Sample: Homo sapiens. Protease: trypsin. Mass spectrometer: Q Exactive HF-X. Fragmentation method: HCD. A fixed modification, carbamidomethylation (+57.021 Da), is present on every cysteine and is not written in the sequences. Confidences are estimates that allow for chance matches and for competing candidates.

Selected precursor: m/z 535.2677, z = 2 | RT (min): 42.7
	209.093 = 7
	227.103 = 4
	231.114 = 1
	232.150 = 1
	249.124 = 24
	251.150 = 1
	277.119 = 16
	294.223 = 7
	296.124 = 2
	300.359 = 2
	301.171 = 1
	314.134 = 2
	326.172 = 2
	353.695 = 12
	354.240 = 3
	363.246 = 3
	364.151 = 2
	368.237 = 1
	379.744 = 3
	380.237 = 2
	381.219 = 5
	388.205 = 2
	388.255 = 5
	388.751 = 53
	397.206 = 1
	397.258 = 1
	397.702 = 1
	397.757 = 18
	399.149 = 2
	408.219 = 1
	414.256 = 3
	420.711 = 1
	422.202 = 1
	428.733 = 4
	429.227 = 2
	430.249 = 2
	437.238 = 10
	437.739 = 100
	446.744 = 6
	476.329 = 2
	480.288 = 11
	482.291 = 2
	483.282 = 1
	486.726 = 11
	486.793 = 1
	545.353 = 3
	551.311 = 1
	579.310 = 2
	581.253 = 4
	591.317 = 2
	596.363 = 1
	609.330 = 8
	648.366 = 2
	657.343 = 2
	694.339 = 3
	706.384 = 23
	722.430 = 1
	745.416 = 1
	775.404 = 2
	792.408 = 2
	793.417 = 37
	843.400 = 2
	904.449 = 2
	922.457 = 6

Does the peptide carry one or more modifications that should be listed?
Yes. To report: a heavy SILAC label on R9.

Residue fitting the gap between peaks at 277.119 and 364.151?
Difference 87.032, in line with serine (S) (residue mass 87.032).

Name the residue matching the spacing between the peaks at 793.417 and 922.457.
They sit 129.040 apart, and that matches glutamate (E) (residue mass 129.043).

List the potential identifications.
#1 FESPEVAER(+6): 0.99

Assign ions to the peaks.
ion	m/z
a2	249.124
b2	277.119
int ESP-H2O	296.124
int ESP	314.134
int PEV	326.172
y6++	353.695
b3	364.151
y3	381.219
y7-H2O++	388.205
int PEVA	397.206
y4	480.288
y5-H2O	591.317
y5	609.330
y6	706.384
y7-H2O	775.404
y7	793.417
y8-H2O	904.449
y8	922.457

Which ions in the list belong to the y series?
y3, y4, y5, y6, y7 and y8.

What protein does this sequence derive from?
Heterogeneous nuclear ribonucleoprotein M (HNRNPM, P52272), residues 699 to 707.

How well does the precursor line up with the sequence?
The theoretical m/z is 535.2664, which gives an error of +2.4 ppm.

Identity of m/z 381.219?
What appears at m/z 381.219 is y3, namely the last 3 residues (AER), charge 1+.